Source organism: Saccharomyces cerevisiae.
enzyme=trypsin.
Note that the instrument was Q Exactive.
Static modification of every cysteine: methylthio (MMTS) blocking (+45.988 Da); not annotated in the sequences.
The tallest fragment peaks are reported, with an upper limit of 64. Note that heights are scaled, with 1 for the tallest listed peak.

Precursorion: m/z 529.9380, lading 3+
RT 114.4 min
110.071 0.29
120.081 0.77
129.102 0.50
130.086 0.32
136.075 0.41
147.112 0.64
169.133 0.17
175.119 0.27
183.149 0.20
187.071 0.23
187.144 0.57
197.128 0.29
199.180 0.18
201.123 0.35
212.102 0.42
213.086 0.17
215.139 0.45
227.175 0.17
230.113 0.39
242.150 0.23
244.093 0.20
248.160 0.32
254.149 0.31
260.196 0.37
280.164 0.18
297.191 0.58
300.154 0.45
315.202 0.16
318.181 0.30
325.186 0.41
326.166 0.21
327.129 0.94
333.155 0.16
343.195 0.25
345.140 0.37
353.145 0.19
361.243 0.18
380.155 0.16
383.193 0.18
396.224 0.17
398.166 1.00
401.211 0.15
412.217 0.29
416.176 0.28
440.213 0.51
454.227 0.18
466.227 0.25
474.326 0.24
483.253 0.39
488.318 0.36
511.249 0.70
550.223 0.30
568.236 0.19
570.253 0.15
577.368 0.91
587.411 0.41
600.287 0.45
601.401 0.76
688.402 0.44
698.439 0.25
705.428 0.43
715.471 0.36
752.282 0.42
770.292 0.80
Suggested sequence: EDHSVSDLQGFIIK
Probability: 99%
Runners-up: none close
Mods: none | Monoisotopic mass: 1586.7940 Da | Mass error: -1.2 ppm | Protein match: U1 SNP1-associating protein 1 (USA1, Q03714) | Location: 189-202 | Taxon: Saccharomyces cerevisiae | Neutral mass: 1586.792 Da
Ions assigned: 110.071 -> imm H, 120.081 -> imm F, 129.102 -> y1-H2O, 130.086 -> y1-NH3, 147.112 -> y1, 187.144 -> y3++, 260.196 -> y2, 318.181 -> int. GFI, 333.155 -> int. QGF, 550.223 -> b5-H2O, 568.236 -> b5, 577.368 -> y5, 688.402 -> y6-NH3, 705.428 -> y6, 752.282 -> b7-H2O, 770.292 -> b7